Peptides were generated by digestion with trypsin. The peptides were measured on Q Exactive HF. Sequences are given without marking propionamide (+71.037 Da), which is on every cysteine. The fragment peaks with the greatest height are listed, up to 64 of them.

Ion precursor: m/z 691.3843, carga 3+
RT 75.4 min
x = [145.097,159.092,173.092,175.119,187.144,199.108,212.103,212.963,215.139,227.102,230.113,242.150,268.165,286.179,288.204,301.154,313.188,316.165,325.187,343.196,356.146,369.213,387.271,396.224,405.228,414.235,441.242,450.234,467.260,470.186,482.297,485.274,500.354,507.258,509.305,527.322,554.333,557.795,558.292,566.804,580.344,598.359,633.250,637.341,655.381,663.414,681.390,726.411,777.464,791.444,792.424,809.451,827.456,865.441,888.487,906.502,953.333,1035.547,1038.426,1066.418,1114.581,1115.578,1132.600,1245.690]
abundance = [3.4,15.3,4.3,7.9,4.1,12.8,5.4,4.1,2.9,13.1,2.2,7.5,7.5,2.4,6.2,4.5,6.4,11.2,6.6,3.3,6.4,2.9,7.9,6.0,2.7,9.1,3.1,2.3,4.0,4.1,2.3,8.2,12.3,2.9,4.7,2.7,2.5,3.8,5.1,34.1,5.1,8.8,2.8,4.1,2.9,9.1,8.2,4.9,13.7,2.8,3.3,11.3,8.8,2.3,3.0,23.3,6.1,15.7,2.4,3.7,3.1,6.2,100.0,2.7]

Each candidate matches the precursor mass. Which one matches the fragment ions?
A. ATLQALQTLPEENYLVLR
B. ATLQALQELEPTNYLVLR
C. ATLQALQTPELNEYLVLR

The answer is A. b and y ions matched in the spectrum: 18 for A, 12 for B and 14 for C.

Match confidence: high
Explained peaks: 145.097 a2; 173.092 b2; 175.119 y1; 187.144 TL-CO internal; 199.108 PE-CO internal; 212.103 QT-H2O internal; 215.139 TL internal; 227.102 PE internal; 230.113 QT internal; 242.150 LQ internal; 268.165 b3-H2O; 286.179 b3; 288.204 y2; 313.188 LQA internal; 325.187 TLQ-H2O internal; 343.196 TLQ internal; 356.146 PEE internal; 387.271 y3; 396.224 b4-H2O; 414.235 b4; 467.260 b5-H2O; 470.186 PEEN internal; 485.274 b5; 500.354 y4; 557.795 y9-H2O++; 558.292 y9-NH3++; 566.804 y9++; 580.344 b6-H2O; 598.359 b6; 633.250 PEENY internal; 663.414 y5; 726.411 b7; 777.464 y6; 809.451 b8-H2O; 827.456 b8; 888.487 y7-H2O; 906.502 y7; 1035.547 y8; 1114.581 y9-H2O; 1115.578 y9-NH3; 1132.600 y9; 1245.690 y10